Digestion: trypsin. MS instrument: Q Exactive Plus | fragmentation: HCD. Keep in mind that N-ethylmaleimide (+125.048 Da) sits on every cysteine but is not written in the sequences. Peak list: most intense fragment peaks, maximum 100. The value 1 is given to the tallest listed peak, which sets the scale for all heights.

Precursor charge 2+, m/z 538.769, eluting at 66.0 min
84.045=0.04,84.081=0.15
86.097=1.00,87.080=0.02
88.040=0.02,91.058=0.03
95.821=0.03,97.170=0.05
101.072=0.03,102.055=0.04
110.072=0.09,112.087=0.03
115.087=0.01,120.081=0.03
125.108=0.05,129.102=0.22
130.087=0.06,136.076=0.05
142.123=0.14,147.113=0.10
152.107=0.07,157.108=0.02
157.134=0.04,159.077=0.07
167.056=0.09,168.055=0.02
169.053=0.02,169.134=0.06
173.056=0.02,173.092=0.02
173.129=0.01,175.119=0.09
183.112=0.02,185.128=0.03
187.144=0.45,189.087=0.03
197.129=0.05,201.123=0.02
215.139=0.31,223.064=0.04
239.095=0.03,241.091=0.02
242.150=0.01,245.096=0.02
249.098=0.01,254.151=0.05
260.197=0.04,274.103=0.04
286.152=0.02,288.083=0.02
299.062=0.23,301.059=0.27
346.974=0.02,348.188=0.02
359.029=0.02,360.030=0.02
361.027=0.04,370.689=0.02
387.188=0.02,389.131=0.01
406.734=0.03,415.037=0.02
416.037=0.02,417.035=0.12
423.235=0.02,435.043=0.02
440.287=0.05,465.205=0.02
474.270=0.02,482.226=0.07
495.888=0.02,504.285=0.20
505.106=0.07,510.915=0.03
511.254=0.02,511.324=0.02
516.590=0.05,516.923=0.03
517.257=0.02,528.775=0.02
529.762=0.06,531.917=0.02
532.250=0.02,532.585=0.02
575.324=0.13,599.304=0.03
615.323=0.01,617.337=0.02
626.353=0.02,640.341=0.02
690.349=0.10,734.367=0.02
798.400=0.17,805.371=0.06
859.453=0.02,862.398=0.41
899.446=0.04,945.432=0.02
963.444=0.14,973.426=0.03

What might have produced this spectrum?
{"LTGDDAPM(ox)LK": "99%"}

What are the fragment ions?
ion	m/z
y1	147.113
y2	260.197
y4	504.285
y5	575.324
y6	690.349
y7	805.371
y8	862.398
y9	963.444
y9(2+)	482.226
b2	215.139
b4	387.188
y1-H2O	129.102
y1-NH3	130.087
y4-CH4SO	440.287
y5-CH4SO	511.324
y6-CH4SO	626.353
y8-CH4SO	798.400
y9-CH4SO	899.446
y9-H2O	945.432
b2-H2O	197.129
b3-H2O	254.151
a2	187.144
p-H2O(2+)	529.762
internal TG	159.077
internal GD	173.056
internal PM(ox)	245.096
internal TGD	274.103
internal GDD	288.083
internal TGDD	389.131
K-NH3 immonium	84.081
L/I immonium	86.097
D immonium	88.040

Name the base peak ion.
The ion L/I immonium gives the peak at m/z 86.097; it corresponds to the immonium ion of leucine or isoleucine.

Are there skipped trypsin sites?
No missed sites.